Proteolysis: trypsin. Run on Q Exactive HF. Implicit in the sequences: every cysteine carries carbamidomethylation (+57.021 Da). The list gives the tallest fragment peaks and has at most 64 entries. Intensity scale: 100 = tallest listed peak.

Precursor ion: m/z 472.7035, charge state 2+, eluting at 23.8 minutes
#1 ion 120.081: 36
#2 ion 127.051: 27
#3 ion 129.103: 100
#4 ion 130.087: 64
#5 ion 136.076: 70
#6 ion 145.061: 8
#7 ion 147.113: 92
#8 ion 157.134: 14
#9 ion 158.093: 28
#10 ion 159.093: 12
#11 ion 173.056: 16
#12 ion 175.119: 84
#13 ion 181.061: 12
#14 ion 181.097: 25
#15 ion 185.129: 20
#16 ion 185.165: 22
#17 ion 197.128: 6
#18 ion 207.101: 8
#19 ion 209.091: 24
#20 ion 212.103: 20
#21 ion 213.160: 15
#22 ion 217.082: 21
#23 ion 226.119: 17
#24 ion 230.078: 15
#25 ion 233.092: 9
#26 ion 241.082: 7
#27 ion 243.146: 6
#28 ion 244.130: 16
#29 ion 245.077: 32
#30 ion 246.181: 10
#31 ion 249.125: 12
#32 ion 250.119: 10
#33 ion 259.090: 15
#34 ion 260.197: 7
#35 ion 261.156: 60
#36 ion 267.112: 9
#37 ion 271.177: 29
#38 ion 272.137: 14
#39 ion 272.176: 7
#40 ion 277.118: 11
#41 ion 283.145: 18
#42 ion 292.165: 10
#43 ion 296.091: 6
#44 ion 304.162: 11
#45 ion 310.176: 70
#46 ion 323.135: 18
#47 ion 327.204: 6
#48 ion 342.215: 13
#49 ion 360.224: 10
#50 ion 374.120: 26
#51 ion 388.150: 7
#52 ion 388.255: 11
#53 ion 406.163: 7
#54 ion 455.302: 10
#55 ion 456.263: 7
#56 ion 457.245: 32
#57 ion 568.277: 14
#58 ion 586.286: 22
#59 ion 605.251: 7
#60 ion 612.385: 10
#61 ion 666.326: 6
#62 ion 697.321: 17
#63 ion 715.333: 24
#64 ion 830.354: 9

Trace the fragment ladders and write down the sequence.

The precursor appears at m/z 472.7035 with charge 2+; its neutral mass is 943.392 Da.

The y ions, taken from the C-terminus, build up from water plus a proton (19.018):
y1 147.113: +128.095 = K
y2 310.176: +163.063 = Y
y3 457.245: +147.069 = F
y4 586.286: +129.041 = E
y5 715.333: +129.047 = E
y6 830.354: +115.021 = D
MH+ minus the last y ion: 114.05 = maybe N, or G + G

Reading, N- to C-terminus: [114.05]DEEFYK (unresolved stretches are given as masses).

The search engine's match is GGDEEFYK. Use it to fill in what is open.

The gap of 114.05 is GG, calculated 114.043.
Peptide mass: 943.392 Da (calculated).

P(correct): 99%
Interpreted peaks: 120.081 (immonium F), 129.103 (y1-H2O+), 130.087 (y1-NH3+), 136.076 (immonium Y), 147.113 (y1+), 230.078 (b3+), 292.165 (y2-H2O+), 310.176 (y2+), 374.120 (internal-DEE), 388.150 (internal-EEF-H2O), 406.163 (internal-EEF), 457.245 (y3+), 568.277 (y4-H2O+), 586.286 (y4+), 697.321 (y5-H2O+), 715.333 (y5+), 830.354 (y6+)